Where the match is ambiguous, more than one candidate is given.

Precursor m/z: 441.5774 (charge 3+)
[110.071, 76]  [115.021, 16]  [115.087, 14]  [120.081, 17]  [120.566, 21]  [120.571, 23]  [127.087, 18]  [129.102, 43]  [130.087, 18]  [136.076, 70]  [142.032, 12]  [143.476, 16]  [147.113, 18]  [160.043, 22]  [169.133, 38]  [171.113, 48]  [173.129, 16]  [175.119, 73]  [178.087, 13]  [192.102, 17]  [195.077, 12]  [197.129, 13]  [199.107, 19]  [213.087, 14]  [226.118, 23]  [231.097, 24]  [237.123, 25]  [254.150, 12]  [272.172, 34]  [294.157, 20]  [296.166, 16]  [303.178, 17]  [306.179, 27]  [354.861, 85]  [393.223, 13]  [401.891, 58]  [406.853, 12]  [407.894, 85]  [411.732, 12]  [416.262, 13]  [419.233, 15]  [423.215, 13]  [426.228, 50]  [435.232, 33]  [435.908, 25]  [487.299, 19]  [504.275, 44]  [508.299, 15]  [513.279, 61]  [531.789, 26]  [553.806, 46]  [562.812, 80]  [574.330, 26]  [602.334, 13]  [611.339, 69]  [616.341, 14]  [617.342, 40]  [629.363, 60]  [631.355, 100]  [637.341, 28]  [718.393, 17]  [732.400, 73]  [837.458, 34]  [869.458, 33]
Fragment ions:
175.119: y1
303.178: y2
416.262: y3
487.299: y4
574.330: y5
631.355: y6
732.400: y7
869.458: y8
435.232: y8++
513.279: y10++
562.812: y11++
611.339: y12++
407.894: y12+++
199.107: b2
296.166: b6++
426.228: y8-H2O++
504.275: y10-H2O++
553.806: y11-H2O++
602.334: y12-H2O++
171.113: a2
169.133: int(PV-CO)
197.129: int(PV)
254.150: int(PVG)
294.157: int(GVH)
393.223: int(VGVH)
110.071: imm(H)
Call: TPVGVHTGSALQR (very high)
Mods: none; Formula: C56H95N19O18; Monoisotopic mass: 1321.7102 Da; Mass error: +0.1 ppm; Share of listed intensity explained: 53%; Backbone bonds with an ion: 11 of 12; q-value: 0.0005

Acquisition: The digestion used trypsin. For these measurements the instrument was Orbitrap Ascend.